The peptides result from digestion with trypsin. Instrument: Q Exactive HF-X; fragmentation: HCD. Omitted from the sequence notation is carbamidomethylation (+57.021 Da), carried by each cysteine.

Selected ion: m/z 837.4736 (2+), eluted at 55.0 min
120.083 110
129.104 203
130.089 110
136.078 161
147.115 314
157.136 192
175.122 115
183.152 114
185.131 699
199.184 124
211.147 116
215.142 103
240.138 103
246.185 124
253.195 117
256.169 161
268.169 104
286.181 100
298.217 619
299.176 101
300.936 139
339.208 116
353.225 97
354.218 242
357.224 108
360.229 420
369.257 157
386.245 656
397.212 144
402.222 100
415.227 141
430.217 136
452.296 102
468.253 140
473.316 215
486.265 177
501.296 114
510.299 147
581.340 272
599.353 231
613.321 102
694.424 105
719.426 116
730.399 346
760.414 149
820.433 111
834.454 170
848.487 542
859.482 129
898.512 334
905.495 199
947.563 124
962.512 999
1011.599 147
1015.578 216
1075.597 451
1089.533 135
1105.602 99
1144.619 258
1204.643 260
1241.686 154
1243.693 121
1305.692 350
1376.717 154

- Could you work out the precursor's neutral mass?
  Computed: 1672.933 Da. Method: (m/z − 1.00728) × 2.

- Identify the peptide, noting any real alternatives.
  LALATELGADM(+15.99)VINVK [0.99]

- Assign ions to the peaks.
    129.104 y1-H2O
  130.089 y1-NH3
  147.115 y1
  157.136 a2
  185.131 b2
  246.185 y2
  256.169 int. ALA
  268.169 int. LAT-H2O
  286.181 int. LAT
  298.217 b3
  360.229 y3
  369.257 b4
  415.227 int. LATE
  452.296 b5-H2O
  473.316 y4
  581.340 b6-H2O
  599.353 b6
  694.424 b7-H2O
  719.426 y6
  834.454 y7
  898.512 y9-CH4SO
  905.495 y8
  962.512 y9
  1011.599 y10-CH4SO
  1075.597 y10
  1204.643 y11
  1241.686 y12-CH4SO
  1305.692 y12

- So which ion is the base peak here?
  It is y9 at m/z 962.512: the last 9 residues (GADMVINVK), charge 1+.

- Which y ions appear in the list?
  y1, y2, y3, y4, y6, y7, y8, y9, y10, y11 and y12.

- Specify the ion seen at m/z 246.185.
  m/z 246.185 is due to y2, that is, the last 2 residues (VK), charge 1+.